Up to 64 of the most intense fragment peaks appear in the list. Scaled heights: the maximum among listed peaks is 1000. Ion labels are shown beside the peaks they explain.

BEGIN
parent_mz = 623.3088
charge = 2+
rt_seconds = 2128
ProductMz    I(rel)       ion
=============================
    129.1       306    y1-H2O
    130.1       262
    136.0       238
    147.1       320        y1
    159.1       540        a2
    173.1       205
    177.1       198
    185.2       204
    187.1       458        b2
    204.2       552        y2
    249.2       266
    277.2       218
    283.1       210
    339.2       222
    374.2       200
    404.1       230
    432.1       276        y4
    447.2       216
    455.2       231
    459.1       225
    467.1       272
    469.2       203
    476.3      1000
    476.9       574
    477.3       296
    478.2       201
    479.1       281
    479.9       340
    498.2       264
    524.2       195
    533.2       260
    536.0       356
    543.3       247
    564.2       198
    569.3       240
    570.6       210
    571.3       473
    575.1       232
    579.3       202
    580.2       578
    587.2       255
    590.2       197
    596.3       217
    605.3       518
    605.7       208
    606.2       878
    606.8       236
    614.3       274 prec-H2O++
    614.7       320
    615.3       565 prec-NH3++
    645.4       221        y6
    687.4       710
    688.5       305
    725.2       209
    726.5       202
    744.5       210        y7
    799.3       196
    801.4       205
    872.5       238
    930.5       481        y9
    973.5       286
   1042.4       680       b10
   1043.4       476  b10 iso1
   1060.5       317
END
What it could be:
#1 DAEDAVRGLDGK: almost certain
PTMs: none; Chemical formula: C50H84N16O21; Calculated monoisotopic mass: 1244.5997 Da; Mass error: +2.7 ppm; Intensity explained: 26%; Backbone bonds with an ion: 7 of 11; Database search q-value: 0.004; Protein: Serine/arginine-rich splicing factor 7 (SRSF7, Q16629); Order taken from the database: D1-A2, D4-A5, R7-G8, L9-D10

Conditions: The sample was sourced from Homo sapiens. Recorded for this sample: clinical group: ovarian surgery patients. Digested with trypsin. Instrument and fragmentation method: Orbitrap Eclipse, HCD. Fragment masses are of low resolution, good to about 0.5 m/z.